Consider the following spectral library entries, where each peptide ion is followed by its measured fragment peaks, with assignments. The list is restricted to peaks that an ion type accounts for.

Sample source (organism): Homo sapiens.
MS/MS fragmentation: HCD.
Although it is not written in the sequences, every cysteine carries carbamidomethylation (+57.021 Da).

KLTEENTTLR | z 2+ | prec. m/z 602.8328
175.120	970 y1
203.102	151 TT internal
224.177	826 b2-H2O
225.160	563 b2-NH3
231.097	148 TE internal
242.188	1204 b2
360.141	143 TEE internal
389.251	203 y3
472.280	234 b4
490.302	543 y4
593.828	2452 parent-H2O++
594.324	3819 parent-NH3++
733.386	2016 y6
862.433	1857 y7
945.475	712 y8-H2O
963.477	10000 y8
1076.562	4778 y9
Est. probability: 99%

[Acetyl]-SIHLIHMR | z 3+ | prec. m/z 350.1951
110.072	8501 imm(H)
130.050	1266 b1
175.119	2993 y1
222.113	2627 y3++
223.155	4160 IH-CO internal
225.123	881 b2-H2O
251.150	9990 IH internal
269.487	2009 y6+++
278.655	576 y4++
289.133	670 y2-NH3
306.159	6401 y2
335.196	1312 y5++
344.194	781 parent-H2O+++
362.183	572 b3-H2O
364.234	2502 IHL internal
380.193	2974 b3
403.726	10000 y6++
443.218	8037 y3
460.268	1421 y7++
475.266	557 b4-H2O
493.276	3376 b4
556.302	9404 y4
606.362	1046 b5
669.386	7651 y5
Est. probability: 99%

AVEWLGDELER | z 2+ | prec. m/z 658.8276
143.119	3987 a2
159.092	1221 imm(W)
171.114	3457 b2
175.120	1387 y1
229.119	191 VE internal
288.136	565 EW-CO internal
298.120	801 EW-H2O internal
300.156	2148 b3
302.100	205 GDE internal
304.164	283 y2
316.131	930 EW internal
411.203	487 EWL-H2O internal
416.215	294 y7++
417.247	761 y3
429.214	510 EWL internal
458.240	307 a4
486.238	866 b4
546.291	1942 y4
661.323	942 y5
718.338	10000 y6
831.423	5405 y7
1000.483	184 y8-NH3
1017.504	3459 y8
1128.539	560 y9-H2O
1146.547	2091 y9
Est. probability: 99%

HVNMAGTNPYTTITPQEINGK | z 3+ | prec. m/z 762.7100
186.124	855 y2-H2O
187.143	692 TI-CO internal
209.139	1753 a2
214.118	1501 VN internal
215.138	1991 TI internal
226.117	2292 PQ internal
233.128	4041 PY-CO internal
237.134	2622 b2
261.123	1803 PY internal
318.177	2070 y3
355.160	2319 PQE internal
431.258	1715 y4
468.245	1464 PQEI internal
553.255	1604 b5
560.300	1646 y5
693.312	2191 b7-H2O
768.385	830 y7-NH3
785.413	7158 y7
807.355	1434 b8-H2O
825.364	10000 b8
886.457	7207 y8
999.542	1954 y9
1100.590	912 y10
1201.641	884 y11
Est. probability: 99%